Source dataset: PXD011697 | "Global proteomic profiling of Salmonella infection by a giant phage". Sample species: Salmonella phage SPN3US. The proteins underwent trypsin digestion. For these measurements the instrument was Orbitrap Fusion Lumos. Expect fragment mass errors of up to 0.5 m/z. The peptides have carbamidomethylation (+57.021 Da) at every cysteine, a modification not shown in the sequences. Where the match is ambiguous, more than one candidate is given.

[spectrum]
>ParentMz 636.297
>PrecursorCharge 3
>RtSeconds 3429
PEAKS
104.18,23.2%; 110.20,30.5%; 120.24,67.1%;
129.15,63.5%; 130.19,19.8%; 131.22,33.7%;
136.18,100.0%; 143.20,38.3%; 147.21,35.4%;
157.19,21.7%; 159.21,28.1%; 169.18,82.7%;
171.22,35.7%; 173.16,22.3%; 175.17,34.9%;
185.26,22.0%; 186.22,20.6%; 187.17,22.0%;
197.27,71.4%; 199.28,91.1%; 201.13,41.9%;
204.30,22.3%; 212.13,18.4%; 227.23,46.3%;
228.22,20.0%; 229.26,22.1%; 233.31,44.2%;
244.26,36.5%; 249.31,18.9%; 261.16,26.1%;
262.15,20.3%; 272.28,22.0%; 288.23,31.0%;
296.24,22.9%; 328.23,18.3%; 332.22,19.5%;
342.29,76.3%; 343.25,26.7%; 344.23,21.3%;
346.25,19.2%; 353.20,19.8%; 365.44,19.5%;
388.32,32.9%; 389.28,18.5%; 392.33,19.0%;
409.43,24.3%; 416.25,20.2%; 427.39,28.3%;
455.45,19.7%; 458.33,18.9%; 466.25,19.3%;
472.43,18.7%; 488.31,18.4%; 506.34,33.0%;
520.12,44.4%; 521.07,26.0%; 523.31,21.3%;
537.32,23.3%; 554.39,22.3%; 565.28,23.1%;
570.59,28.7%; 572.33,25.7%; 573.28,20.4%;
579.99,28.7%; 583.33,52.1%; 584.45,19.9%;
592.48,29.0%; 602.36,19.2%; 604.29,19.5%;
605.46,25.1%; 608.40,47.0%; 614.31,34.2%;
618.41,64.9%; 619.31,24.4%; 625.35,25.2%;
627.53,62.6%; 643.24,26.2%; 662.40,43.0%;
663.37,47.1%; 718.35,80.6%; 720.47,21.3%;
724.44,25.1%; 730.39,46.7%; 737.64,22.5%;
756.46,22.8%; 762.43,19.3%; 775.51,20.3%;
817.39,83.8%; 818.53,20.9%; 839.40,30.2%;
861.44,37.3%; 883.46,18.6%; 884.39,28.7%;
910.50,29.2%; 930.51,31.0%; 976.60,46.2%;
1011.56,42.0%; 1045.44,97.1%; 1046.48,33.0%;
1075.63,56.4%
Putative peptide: VKDETFYYMFGGNHAK
Probability: 0.99
Mods: none
Chemical formula: C88H123N21O25S
Explained intensity: 21%
Backbone bonds with an ion: 6 of 15
Protein match: ribonuclease H (SPN3US_0207, G5DEV0)
Taxon: Salmonella phage
Measured neutral mass: 1905.869 Da
Identified fragments: [(136.18, "imm. Y"), (718.35, "y12(2+)"), (342.29, "y9(3+)"), (120.24, "imm. F"), (129.15, "y1-H2O"), (583.33, "y6"), (730.39, "y7"), (861.44, "y8"), (147.21, "y1"), (110.20, "imm. H"), (104.18, "imm. M"), (565.28, "y6-H2O"), (584.45, "y6 13C"), (472.43, "b4"), (883.46, "b7")]